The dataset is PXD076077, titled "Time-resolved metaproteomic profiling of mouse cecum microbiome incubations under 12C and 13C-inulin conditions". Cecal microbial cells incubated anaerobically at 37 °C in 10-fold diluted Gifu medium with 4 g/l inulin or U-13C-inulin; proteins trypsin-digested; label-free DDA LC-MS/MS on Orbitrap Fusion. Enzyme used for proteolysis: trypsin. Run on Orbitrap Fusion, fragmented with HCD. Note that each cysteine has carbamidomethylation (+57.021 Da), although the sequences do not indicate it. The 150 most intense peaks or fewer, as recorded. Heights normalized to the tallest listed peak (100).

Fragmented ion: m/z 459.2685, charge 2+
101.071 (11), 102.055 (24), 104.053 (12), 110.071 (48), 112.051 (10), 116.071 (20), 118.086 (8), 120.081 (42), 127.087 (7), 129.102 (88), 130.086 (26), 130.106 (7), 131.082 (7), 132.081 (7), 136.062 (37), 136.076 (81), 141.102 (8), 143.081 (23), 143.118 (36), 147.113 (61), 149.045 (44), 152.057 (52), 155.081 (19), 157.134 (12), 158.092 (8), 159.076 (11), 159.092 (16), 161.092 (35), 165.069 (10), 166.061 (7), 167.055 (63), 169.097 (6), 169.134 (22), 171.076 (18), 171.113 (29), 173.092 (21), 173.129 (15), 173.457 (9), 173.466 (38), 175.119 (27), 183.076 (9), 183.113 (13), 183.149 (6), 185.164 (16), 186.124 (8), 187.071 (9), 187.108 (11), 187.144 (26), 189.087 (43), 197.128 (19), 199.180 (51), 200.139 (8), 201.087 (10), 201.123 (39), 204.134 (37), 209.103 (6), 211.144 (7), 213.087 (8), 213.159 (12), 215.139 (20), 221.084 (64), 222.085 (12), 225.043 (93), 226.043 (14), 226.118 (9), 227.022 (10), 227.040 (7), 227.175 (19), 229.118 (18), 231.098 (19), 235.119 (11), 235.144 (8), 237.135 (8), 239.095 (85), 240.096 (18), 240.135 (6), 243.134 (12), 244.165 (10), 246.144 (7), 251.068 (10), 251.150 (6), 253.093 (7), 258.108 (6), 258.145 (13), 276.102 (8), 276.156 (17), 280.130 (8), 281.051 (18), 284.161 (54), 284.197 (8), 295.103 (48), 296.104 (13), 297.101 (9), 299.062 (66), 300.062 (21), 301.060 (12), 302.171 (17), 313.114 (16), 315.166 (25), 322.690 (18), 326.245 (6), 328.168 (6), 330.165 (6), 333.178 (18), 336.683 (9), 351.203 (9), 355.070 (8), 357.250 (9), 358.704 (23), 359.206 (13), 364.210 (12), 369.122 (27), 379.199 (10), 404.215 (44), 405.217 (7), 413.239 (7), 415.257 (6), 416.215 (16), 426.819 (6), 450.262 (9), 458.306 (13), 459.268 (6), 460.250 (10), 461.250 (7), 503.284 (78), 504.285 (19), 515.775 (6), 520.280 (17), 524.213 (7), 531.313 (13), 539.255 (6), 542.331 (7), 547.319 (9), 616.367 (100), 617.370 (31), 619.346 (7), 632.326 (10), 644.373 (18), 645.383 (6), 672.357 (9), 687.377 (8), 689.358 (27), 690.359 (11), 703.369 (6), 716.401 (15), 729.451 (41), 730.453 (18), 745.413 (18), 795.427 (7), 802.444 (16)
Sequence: STILVAEGK (prob. 99%)
Formula: C40H72N10O14; Monoisotopic mass: 916.5229 Da; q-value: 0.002
Fragment matches: 102.055 imm E; 129.102 y1-H2O; 130.086 y1-NH3; 130.106 y1-H2O isotope; 147.113 y1; 161.092 a2; 171.076 b2-H2O; 186.124 y2-H2O; 187.108 y2-NH3; 189.087 b2; 204.134 y2; 240.096 internal-AEG-H2O; 258.108 internal-AEG; 284.161 b3-H2O; 284.197 internal-LVA; 302.171 b3; 315.166 y3-H2O; 326.245 internal-ILV; 333.178 y3; 404.215 y4; 405.217 y4 isotope; 413.239 internal-LVAE; 415.257 b4; 450.262 precursor-H2O++; 459.268 precursor++; 503.284 y5; 504.285 y5 isotope; 616.367 y6; 617.370 y6 isotope; 729.451 y7; 730.453 y7 isotope